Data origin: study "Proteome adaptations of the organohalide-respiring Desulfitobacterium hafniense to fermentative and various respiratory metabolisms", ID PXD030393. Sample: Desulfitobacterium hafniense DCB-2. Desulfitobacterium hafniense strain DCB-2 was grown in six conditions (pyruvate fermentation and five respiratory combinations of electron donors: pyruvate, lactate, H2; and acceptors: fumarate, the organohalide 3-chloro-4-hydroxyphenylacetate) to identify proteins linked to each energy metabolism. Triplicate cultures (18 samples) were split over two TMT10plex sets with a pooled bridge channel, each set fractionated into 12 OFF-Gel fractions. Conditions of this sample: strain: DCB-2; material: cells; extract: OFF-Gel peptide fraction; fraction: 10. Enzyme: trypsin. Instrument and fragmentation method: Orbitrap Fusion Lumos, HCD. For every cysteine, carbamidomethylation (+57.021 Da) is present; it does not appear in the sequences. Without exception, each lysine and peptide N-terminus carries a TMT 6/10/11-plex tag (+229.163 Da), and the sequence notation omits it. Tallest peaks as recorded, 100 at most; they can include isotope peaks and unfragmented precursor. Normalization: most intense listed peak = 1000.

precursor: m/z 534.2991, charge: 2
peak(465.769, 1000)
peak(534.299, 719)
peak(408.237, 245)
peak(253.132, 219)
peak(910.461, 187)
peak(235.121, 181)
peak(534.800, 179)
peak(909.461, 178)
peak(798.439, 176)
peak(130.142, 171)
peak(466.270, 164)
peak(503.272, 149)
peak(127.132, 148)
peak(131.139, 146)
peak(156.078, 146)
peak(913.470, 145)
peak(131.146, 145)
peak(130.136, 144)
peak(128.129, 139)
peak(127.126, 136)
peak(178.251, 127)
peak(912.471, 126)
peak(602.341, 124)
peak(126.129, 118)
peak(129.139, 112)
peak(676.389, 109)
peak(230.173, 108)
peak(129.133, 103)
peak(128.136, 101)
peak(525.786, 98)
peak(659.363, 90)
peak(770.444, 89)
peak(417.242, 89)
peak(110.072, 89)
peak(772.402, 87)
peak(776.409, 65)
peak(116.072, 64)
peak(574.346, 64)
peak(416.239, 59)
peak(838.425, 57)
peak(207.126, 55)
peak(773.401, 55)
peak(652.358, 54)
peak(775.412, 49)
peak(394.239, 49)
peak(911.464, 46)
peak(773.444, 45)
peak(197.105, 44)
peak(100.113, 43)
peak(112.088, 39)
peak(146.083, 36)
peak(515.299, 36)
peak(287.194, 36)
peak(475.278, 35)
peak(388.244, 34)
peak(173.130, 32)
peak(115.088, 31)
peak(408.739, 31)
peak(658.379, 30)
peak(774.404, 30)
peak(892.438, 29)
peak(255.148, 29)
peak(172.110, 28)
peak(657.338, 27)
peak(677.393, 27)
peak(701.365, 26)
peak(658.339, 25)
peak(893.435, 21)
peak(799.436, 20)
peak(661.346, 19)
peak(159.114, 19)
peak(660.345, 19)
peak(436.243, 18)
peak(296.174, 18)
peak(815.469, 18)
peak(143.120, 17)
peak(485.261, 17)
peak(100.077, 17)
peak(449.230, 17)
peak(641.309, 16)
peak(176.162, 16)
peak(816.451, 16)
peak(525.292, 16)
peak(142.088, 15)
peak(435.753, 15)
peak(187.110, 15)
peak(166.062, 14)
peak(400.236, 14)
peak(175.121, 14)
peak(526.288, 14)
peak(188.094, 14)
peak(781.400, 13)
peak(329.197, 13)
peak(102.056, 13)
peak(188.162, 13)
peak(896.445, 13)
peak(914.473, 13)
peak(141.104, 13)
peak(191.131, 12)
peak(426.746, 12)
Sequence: GESVGRPH (prob. 0.99)
PTMs: only the fixed ones
Chemical formula: C42[13C]4H75N14[15N]O14
Calculated monoisotopic mass: 1066.5722 Da
Precursor error: +10.7 ppm
Explained intensity: 55%
Cleavages seen: 7 of 7
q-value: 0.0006
Taxon: Desulfitobacterium hafniense
Neutral mass: 1066.584 Da
Order not fixed by the main ion series: none
Labelled peaks: 102.056 [immonium E]; 110.072 [immonium H]; 112.088 [immonium R-NH3]; 126.129 [reporter]; 127.126 [reporter]; 127.132 [reporter]; 128.129 [reporter]; 128.136 [reporter]; 129.133 [reporter]; 129.139 [reporter]; 130.136 [reporter]; 130.142 [reporter]; 131.139 [reporter]; 131.146 [reporter]; 156.078 [y1]; 230.173 [cleaved tag]; 235.121 [y2-H2O]; 253.132 [y2]; 287.194 [b1]; 388.244 [a2]; 400.236 [int(SVGR)]; 408.237 [b6²⁺]; 408.739 [b6²⁺ iso1]; 416.239 [b2]; 449.230 [y4-NH3]; 475.278 [a3]; 485.261 [b3-H2O]; 503.272 [b3]; 525.292 [precursor-H2O²⁺]; 525.786 [precursor-NH3²⁺]; 526.288 [precursor-NH3²⁺ iso1]; 534.299 [precursor²⁺]; 534.800 [precursor²⁺ iso1]; 574.346 [a4]; 602.341 [b4]; 652.358 [y6]; 659.363 [b5]; 781.400 [y7]; 798.439 [b6-NH3]; 799.436 [b6-NH3 iso1]; 815.469 [b6]